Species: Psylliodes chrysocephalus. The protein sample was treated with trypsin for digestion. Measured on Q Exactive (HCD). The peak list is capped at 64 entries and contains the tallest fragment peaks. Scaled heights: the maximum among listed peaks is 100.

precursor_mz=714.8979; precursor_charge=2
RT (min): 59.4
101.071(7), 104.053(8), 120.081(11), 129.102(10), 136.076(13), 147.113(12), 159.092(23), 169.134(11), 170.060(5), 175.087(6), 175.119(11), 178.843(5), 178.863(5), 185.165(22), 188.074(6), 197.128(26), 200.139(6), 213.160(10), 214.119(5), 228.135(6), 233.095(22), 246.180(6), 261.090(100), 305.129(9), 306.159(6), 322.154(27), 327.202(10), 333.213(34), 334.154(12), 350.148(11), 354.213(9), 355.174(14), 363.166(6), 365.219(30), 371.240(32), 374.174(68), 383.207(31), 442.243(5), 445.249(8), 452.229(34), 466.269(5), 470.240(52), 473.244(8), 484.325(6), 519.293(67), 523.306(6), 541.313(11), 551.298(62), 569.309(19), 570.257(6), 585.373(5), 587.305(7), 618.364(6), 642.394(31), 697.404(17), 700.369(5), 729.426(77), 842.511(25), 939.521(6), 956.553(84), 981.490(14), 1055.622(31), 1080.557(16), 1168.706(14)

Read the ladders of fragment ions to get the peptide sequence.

Neutral precursor mass: 1427.781 Da, from m/z 714.8979 at charge 2+.

The y-ion series, read from the C-terminus, with a start of 19.018 (water plus a proton):
y1 175.119: +156.101 = R
y3 371.240: +196.121 = a gap that could be P + V
y4 484.325: +113.085 = L/I
y5 585.373: +101.048 = T
y6 642.394: +57.021 = G
y7 729.426: +87.032 = S
y8 842.511: +113.085 = L/I
y9 956.553: +114.042 = N
y10 1055.622: +99.069 = V
y11 1168.706: +113.084 = L/I
The last y ion falls 260.08 short of MH+, which corresponds to a gap that could be E + M

In the b series, reading runs from the N-terminus and begins at a proton (1.007):
b2 261.090: +260.083 = a gap that could be E + M
b3 374.174: +113.084 = L/I
b4 473.244: +99.070 = V
b6 700.369: +227.125 = a gap that could be A + R, or L/I + N, or Q + V

From these steps alone: (260.083 Da)LVNLSGTL(196.121 Da)R. L is written for L/I.

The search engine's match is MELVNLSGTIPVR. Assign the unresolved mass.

Gap 260.083 -> ME (260.083)
Gap 196.121 -> PV (196.121)
The whole peptide comes to 1427.781 Da, against 1427.781 measured.

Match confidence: almost certain
Ion assignments:
| m/z | ion |
|---|---|
| 175.12 | y1+ |
| 371.24 | y3+ |
| 484.33 | y4+ |
| 585.37 | y5+ |
| 642.39 | y6+ |
| 729.43 | y7+ |
| 365.22 | y7++ |
| 842.51 | y8+ |
| 956.55 | y9+ |
| 1055.62 | y10+ |
| 1168.71 | y11+ |
| 261.09 | b2+ |
| 374.17 | b3+ |
| 473.24 | b4+ |
| 700.37 | b6+ |
| 354.21 | y3-NH3+ |
| 939.52 | y9-NH3+ |
| 570.26 | b5-NH3+ |
| 233.10 | a2+ |
| 445.25 | a4+ |
| 169.13 | internal PV-CO |
| 185.17 | internal LV-CO |
| 197.13 | internal PV |
| 200.14 | internal NL-CO |
| 213.16 | internal LV |
| 214.12 | internal VN |
| 228.14 | internal NL |
| 327.20 | internal LVN |
| 104.05 | Imm-M |